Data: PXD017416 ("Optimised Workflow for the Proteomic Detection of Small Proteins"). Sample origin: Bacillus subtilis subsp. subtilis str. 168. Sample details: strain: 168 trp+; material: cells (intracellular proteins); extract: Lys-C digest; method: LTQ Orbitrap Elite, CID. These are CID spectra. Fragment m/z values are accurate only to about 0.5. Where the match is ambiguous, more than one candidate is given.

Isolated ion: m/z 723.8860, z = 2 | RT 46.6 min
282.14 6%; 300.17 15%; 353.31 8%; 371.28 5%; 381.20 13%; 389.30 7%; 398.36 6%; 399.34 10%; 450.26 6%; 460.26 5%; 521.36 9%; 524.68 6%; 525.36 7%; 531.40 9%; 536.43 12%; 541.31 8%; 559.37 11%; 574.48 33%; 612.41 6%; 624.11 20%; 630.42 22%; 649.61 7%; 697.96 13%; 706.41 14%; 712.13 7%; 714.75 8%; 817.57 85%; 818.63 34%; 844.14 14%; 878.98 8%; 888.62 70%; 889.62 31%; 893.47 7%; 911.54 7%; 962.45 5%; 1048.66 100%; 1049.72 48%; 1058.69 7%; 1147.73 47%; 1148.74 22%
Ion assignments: 282.14: b(3)-H2O, 300.17: b(3), 381.20: b(4)-H2O, 389.30: y(3), 399.34: b(4), 531.40: a(5), 536.43: y(4), 541.31: b(5)-H2O, 559.37: b(5), 574.48: y(10)++, 612.41: b(6)-H2O, 624.11: y(11)++, 630.42: b(6), 649.61: y(5), 817.57: y(7), 818.63: y(7) iso1, 888.62: y(8), 889.62: y(8) iso1, 893.47: b(9)-H2O, 911.54: b(9), 1048.66: y(9), 1049.72: y(9) iso1, 1058.69: b(10), 1147.73: y(10), 1148.74: y(10) iso1
Peptide matches:
1. EAVVC(+57.02)APALFLEK | 99%
PTMs: carbamidomethylation on C5; Molecular formula: C66H107N15O19S; Precursor error: -1.0 ppm; Bond coverage: 8 of 12; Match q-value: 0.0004; From protein: Triosephosphate isomerase (tpiA, P27876); Position in protein: 37-49; Measured neutral mass: 1445.757 Da; Cleavage: one end was not made by the enzyme